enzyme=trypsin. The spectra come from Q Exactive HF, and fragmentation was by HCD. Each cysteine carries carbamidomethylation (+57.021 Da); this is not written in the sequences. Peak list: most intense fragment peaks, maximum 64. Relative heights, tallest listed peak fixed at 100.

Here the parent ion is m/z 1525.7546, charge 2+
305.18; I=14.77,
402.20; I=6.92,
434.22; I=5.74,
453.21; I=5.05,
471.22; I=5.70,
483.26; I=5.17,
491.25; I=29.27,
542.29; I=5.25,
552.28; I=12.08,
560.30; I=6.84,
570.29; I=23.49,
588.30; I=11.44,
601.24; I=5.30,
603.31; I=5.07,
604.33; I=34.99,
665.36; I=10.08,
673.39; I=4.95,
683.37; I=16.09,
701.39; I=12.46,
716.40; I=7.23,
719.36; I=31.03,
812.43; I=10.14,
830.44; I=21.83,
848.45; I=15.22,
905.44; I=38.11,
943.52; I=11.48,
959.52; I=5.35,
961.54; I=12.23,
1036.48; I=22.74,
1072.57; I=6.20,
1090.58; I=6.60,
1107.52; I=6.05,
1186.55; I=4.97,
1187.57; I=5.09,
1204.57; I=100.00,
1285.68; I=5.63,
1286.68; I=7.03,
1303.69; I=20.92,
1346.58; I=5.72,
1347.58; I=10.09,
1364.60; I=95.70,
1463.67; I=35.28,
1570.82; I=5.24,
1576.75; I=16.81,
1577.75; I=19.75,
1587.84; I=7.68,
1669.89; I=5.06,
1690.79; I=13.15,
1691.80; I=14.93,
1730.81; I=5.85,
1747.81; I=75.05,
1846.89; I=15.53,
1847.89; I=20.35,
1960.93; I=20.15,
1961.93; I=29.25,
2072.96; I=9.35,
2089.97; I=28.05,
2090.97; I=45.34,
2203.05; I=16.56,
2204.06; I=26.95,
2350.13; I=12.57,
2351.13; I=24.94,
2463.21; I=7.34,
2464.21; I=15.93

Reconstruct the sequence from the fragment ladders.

A precursor at m/z 1525.7546 with charge 2+ means a neutral mass of 3049.495 Da.

Start at 19.018 (water plus a proton) and follow the y series from the C-terminus:
y? 305.18: +286.16 = a gap (residues unknown)
y? 434.22: +129.04 = E
y? 491.25: +57.03 = G
y? 604.33: +113.08 = L/I
y? 719.36: +115.03 = D
y? 905.44: +186.08 = W
y? 1036.48: +131.04 = M
y? 1107.52: +71.04 = A
y? 1204.57: +97.05 = P
y? 1364.60: +160.03 = C(+57.02)
y? 1463.67: +99.07 = V
y? 1576.75: +113.08 = L/I
y? 1690.79: +114.04 = N
y? 1747.81: +57.02 = G
y? 1846.89: +99.08 = V
y? 1960.93: +114.04 = N
y? 2089.97: +129.04 = E
y? 2203.05: +113.08 = L/I
y? 2350.13: +147.08 = F
y? 2463.21: +113.08 = L/I
Last y -> MH+ (whole peptide): 587.29 = a gap (residues unknown)

In the b series, reading runs from the N-terminus and begins at a proton (1.007):
b? 402.20: +401.19 = a gap (residues unknown)
b? 588.30: +186.10 = maybe S + V; order not shown
b? 701.39: +113.09 = L/I
b? 848.45: +147.06 = F
b? 961.54: +113.09 = L/I
b? 1090.58: +129.04 = E
b? 1303.69: +213.11 = maybe G + R, or N + V; order not shown
b? 1587.84: +284.15 = maybe Q + R; order not shown

Putting the steps together: [401.19][186.10]LFLENVGNLVCPAMWDLGE[286.16]. This is not a full sequence. L stands for leucine or isoleucine, which have the same mass.

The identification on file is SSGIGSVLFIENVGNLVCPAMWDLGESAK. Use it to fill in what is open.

401.19 = SSGIG (calculated 401.191)
186.10 = SV (calculated 186.100)
286.16 = SAK (calculated 286.164)
Whole peptide: calculated 3049.489 Da, measured 3049.495.

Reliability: 99%
Matched peaks:
- 305.18: y3
- 434.22: y4
- 491.25: y5
- 604.33: y6
- 719.36: y7
- 905.44: y8
- 1036.48: y9
- 1107.52: y10
- 1204.57: y11
- 1364.60: y12
- 1463.67: y13
- 1576.75: y14
- 1690.79: y15
- 1747.81: y16
- 1846.89: y17
- 1960.93: y18
- 2089.97: y19
- 2203.05: y20
- 2350.13: y21
- 2463.21: y22
- 402.20: b5
- 588.30: b7
- 701.39: b8
- 848.45: b9
- 961.54: b10
- 1090.58: b11
- 1303.69: b13
- 1587.84: b16
- 1186.55: y11-H2O
- 1346.58: y12-H2O
- 1347.58: y12-NH3
- 2072.96: y19-NH3
- 471.22: b6-H2O
- 570.29: b7-H2O
- 683.37: b8-H2O
- 830.44: b9-H2O
- 943.52: b10-H2O
- 1072.57: b11-H2O
- 1285.68: b13-H2O
- 1570.82: b16-NH3
- 1669.89: b17-NH3
- 560.30: a7
- 673.39: a8
- 601.24: internal PAMWD
- 1286.68: b13-H2O isotope
- 1577.75: y14 isotope
- 1691.80: y15 isotope
- 1847.89: y17 isotope
- 1961.93: y18 isotope
- 2090.97: y19 isotope
- 2204.06: y20 isotope
- 2351.13: y21 isotope
- 2464.21: y22 isotope